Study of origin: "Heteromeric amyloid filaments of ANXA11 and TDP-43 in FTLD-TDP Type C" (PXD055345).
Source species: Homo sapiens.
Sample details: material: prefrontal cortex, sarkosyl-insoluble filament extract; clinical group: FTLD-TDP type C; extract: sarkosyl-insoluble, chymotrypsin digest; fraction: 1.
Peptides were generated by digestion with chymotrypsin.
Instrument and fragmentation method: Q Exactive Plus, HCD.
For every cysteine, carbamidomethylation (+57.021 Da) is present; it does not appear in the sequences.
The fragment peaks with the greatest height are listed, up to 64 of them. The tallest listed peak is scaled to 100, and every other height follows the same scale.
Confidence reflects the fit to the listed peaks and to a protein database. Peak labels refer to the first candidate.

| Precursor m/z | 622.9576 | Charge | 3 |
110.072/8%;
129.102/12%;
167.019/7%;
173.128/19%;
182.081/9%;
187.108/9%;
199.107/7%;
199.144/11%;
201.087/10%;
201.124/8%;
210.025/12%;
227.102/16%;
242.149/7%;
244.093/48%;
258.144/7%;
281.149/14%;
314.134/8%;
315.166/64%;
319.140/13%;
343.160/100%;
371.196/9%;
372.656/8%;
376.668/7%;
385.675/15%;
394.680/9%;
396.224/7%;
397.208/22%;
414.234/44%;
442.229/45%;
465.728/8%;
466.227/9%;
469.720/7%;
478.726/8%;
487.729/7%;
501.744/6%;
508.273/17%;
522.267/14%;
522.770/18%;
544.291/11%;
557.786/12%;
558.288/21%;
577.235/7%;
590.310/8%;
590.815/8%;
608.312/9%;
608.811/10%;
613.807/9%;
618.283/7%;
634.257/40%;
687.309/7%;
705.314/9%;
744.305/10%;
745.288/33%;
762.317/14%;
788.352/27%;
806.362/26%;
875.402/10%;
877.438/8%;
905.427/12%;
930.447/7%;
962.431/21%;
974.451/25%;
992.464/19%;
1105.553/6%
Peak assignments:
m/z 182.081: y1+ +Y
m/z 319.140: y2+ +H
m/z 577.235: y5+ +SGN
m/z 634.257: y6+ +G
m/z 762.317: y7+ +Q
m/z 875.402: y8+ +I
m/z 962.431: y9+ +S
m/z 618.283: b6+
m/z 705.314: b7+ +S
m/z 806.362: b8+ +T
m/z 905.427: b9+ +V
m/z 992.464: b10+ +S
m/z 1105.553: b11+ +I
m/z 744.305: y7-H2O+
m/z 745.288: y7-NH3+
m/z 372.656: y7-H2O++
m/z 687.309: b7-H2O+
m/z 788.352: b8-H2O+
m/z 394.680: b8-H2O++
m/z 974.451: b10-H2O+
m/z 487.729: b10-H2O++
m/z 877.438: a9+
m/z 110.072: H immonium
Best hit: SRDASTSTVSIQGSGNHY
Probability: 99%
Formula: C75H119N25O31
Precursor error: +0.3 ppm
Explained intensity: 33%
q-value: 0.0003
Protein: Disks large-associated protein 1 (DLGAP1, O14490)
Position in protein: 731-748
Precursor neutral mass: 1865.851 Da